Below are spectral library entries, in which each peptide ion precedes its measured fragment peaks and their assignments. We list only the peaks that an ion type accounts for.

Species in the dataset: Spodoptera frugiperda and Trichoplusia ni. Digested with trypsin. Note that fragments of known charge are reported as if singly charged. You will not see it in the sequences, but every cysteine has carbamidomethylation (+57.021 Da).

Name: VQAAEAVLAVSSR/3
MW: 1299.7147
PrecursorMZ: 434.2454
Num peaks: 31
143.081 4 internal AA
143.118 6 internal AV-CO
157.133 5 internal LA-CO
158.092 3 y1-NH3
171.112 4 internal AV
175.119 9 y1
185.128 7 internal LA
200.103 3 internal QA
201.086 5 internal AE
228.135 8 b2
245.124 5 y2-NH3
262.151 4 y2
272.124 11 internal AAE
299.171 9 b3
332.156 9 y3-NH3
343.160 11 internal AAEA
349.183 38 y3
370.213 5 b4
371.191 4 internal AEAV
400.182 4 internal QAAE
448.251 65 y4
481.237 3 b5-H2O
499.253 6 b5
519.289 100 y5
542.294 7 a6
552.277 3 b6-H2O
570.288 28 b6
632.374 56 y6
669.357 15 b7
731.445 4 y7
802.479 3 y8
Match confidence: 99%